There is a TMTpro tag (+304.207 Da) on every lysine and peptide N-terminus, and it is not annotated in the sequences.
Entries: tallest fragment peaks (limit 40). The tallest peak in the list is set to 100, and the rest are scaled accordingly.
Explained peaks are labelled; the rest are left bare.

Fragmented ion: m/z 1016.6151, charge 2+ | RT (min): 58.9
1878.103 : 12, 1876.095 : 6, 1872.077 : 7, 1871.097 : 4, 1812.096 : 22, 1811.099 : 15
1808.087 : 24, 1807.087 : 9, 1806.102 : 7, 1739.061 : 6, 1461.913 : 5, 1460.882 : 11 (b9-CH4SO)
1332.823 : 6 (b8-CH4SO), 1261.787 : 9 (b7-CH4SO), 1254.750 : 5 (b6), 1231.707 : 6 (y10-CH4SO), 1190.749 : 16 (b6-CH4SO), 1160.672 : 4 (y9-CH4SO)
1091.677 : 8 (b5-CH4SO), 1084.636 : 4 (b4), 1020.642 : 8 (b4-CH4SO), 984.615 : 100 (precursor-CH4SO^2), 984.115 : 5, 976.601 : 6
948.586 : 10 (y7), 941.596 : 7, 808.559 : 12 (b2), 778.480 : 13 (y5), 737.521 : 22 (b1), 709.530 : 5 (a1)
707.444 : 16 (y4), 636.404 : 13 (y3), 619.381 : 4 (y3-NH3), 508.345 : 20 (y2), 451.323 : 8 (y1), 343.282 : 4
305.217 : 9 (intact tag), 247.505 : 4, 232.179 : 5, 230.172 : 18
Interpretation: KAM[+15.9949]EAVAAQGK
How sure: almost certain, 99%
Molecular formula: C70[13C]21H157N17[15N]6O25S
Monoisotopic mass: 2031.1968 Da
Error: +9.3 ppm
Explained intensity: 65%
Cleavages seen: 8 of 10
Neutral mass: 2031.216 Da

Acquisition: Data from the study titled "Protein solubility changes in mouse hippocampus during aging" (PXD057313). Species sampled: Mus musculus. Hippocampal tissue fractions run on short gels, in-gel trypsin digestion, TMT18-plex labelling, pooled, basic pH RP fractionation, nano C18 90 min gradient LC-MS/MS on Orbitrap Exploris 480, data-dependent HCD. Recorded for this sample: run type: fraction series; material: hippocampus; fraction: 10. Protein digestion was performed with trypsin. The instrument was Orbitrap Exploris 480, and the fragmentation method was HCD.